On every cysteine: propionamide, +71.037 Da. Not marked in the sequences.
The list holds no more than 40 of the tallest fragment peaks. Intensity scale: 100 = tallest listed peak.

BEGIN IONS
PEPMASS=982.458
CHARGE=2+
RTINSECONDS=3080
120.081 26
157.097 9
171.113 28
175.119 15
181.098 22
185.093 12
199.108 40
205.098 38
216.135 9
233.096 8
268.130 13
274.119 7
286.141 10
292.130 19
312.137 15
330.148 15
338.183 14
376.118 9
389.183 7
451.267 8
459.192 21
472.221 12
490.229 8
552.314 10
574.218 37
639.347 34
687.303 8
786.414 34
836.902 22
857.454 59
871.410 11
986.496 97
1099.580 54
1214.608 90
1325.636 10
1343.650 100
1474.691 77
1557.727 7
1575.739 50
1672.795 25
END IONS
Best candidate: FGSPTMEDIEAFSTIYR
Reliability: firm
Modifications: none
Cleavages seen: 15 of 16
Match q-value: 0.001
Neutral mass: 1962.901 Da
Residues whose order the peaks leave open: F1-G2
Identified fragments: 1343.65 is y11, 986.50 is y8, 1214.61 is y10, 1474.69 is y12, 857.45 is y7, 1099.58 is y9, 1575.74 is y13, 199.11 is int PT, 205.10 is b2, 574.22 is int PTMED, 639.35 is y5, 786.41 is y6, 171.11 is int PT-CO, 120.08 is immonium F, 1672.80 is y14, 836.90 is y14^2+, 181.10 is int PT-H2O, 459.19 is int PTME, 292.13 is b3, 312.14 is int PTM-H2O, 175.12 is y1, 330.15 is int PTM, 338.18 is y2, 268.13 is int SPT-H2O, 472.22 is b5-H2O, 185.09 is int SP, 871.41 is y15-H2O^2+, 286.14 is int SPT, 552.31 is y4, 1325.64 is y11-H2O, 157.10 is int SP-CO, 376.12 is int MED, 490.23 is b5, 687.30 is int PTMEDI, 451.27 is y3, 233.10 is int TM, 389.18 is b4, 1557.73 is y13-H2O, 274.12 is b3-H2O

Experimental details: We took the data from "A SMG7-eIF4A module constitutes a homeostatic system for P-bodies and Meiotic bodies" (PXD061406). Material from Arabidopsis thaliana was analysed. Peptides were generated by digestion with trypsin. Spectra from LTQ Orbitrap Elite, fragmentation method HCD.